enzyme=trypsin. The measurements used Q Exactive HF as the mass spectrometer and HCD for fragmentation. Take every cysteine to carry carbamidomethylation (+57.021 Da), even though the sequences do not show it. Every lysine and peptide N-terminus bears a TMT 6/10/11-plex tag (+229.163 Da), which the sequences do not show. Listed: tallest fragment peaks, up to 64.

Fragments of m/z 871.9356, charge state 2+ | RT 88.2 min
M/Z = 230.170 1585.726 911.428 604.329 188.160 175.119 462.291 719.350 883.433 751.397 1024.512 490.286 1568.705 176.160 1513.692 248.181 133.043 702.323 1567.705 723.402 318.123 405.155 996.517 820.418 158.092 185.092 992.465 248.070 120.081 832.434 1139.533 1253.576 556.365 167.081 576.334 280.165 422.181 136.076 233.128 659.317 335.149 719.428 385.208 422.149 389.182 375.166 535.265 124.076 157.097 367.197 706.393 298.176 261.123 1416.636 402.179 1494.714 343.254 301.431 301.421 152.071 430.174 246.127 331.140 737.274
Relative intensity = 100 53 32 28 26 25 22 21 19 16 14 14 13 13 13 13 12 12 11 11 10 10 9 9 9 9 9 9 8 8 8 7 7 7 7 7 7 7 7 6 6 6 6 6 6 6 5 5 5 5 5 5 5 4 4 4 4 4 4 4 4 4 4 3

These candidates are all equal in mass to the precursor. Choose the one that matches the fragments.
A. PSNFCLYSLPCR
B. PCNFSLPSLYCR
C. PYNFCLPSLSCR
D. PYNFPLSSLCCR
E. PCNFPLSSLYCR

The answer is PYNFCLPSLSCR, option C. b and y ions matched in the spectrum: 3 for A, 3 for B, 15 for C, 9 for D and 3 for E.

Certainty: 0.99
Explained peaks: 120.081 [immonium F], 133.043 [immonium C(cam)], 136.076 [immonium Y], 158.092 [y1-NH3], 175.119 [y1], 230.170 [cleaved tag], 280.165 [int. LPS-H2O], 298.176 [int. LPS], 318.123 [y2-NH3], 335.149 [y2], 385.208 [int. PSLS], 405.155 [y3-NH3], 422.149 [int. NFC], 422.181 [y3], 462.291 [a2], 490.286 [b2], 535.265 [y4], 576.334 [a3], 604.329 [b3], 702.323 [y6-NH3], 719.350 [y6], 723.402 [a4], 751.397 [b4], 832.434 [y7], 883.433 [a5], 911.428 [b5], 992.465 [y8], 996.517 [a6], 1024.512 [b6], 1139.533 [y9], 1253.576 [y10], 1416.636 [y11]